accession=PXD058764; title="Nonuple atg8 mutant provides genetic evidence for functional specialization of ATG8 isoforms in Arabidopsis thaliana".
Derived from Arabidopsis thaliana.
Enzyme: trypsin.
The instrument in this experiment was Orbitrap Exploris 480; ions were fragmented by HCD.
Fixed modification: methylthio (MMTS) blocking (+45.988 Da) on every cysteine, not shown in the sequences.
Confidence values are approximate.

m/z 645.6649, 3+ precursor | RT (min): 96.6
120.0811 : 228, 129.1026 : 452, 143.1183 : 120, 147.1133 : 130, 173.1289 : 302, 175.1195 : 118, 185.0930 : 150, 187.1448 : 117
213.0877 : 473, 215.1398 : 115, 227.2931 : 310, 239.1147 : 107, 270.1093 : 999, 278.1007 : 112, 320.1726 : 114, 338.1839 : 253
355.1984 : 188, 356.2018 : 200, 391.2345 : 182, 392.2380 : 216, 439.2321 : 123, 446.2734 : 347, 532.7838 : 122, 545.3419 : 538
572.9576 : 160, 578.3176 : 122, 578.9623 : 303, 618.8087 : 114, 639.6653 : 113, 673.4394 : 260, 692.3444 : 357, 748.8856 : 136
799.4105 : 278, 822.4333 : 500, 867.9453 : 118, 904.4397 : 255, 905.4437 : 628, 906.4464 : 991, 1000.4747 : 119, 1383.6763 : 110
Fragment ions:
545.3419  y5
822.4333  y7
692.3444  y12(2+)
446.2734  y4
578.9623  y15(3+)
173.1289  a2
799.4105  y14(2+)
673.4394  y6
338.1839  b3
120.0811  imm F
748.8856  y13(2+)
439.2321  b4
532.7838  y9(2+)
1000.4747  b9
175.1195  y1
867.9453  y15(2+)
187.1448  internal TL-CO
215.1398  internal TL
320.1726  b3-H2O
618.8087  y11(2+)
639.6653  p-H2O(3+)
278.1007  internal CK
1383.6763  y12
239.1147  internal HT
Sequences that fit:
#1 SLHTLFGDELCKVASLR | 99%
Molecular formula: C84H139N23O25S2
Share of listed intensity explained: 47%
Backbone bonds with an ion: 12 of 16
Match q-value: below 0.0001
Protein: Albumin (ALB, P02769)
Protein positions: 89-105
Organism: Bos taurus